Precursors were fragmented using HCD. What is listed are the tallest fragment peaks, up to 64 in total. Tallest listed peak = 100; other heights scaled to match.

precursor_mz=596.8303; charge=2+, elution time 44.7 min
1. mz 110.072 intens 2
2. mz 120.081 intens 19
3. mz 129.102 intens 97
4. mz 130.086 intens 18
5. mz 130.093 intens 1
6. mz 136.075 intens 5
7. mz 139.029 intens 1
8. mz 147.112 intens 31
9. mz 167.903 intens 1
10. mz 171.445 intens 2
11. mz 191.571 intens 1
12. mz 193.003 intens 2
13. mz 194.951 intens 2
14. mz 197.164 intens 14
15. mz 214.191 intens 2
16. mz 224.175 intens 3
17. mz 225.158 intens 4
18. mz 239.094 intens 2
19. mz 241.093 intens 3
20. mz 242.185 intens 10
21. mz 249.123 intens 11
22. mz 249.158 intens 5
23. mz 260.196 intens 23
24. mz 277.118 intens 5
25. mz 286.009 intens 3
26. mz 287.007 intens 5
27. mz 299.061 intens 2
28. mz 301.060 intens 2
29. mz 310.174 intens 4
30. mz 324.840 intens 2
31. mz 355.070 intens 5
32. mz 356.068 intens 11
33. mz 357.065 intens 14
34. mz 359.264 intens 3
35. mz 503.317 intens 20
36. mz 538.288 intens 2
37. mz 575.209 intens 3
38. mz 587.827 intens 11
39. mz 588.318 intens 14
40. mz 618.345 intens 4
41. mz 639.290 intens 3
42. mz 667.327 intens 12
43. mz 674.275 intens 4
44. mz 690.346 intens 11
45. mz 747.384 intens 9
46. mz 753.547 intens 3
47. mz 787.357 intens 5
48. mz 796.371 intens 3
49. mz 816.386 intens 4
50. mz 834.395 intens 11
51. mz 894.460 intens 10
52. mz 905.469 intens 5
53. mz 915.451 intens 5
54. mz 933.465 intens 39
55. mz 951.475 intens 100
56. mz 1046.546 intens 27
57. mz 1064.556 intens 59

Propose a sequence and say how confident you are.
KLGFEDGSVLK
Reliability: 0.99
Other possibilities: -

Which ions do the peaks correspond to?
120.081 (imm(F)); 129.102 (y1-18); 130.086 (y1-17); 147.112 (y1); 214.191 (a2); 224.175 (b2-18); 225.158 (b2-17); 242.185 (b2); 249.123 (internal FE-28); 260.196 (y2); 277.118 (internal FE); 359.264 (y3); 503.317 (y5); 587.827 (precursor-18^2); 588.318 (precursor-17^2); 618.345 (y6); 690.346 (b6); 747.384 (y7); 816.386 (b8-18); 834.395 (b8); 894.460 (y8); 905.469 (a9); 915.451 (b9-18); 933.465 (b9); 951.475 (y9); 1046.546 (b10); 1064.556 (y10)

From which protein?
Ubiquitin carboxyl-terminal hydrolase isozyme L1 (UCHL1, P09936), residues 105 to 115.

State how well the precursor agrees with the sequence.
Since the calculated m/z is 596.8322, the error works out to -3.3 ppm.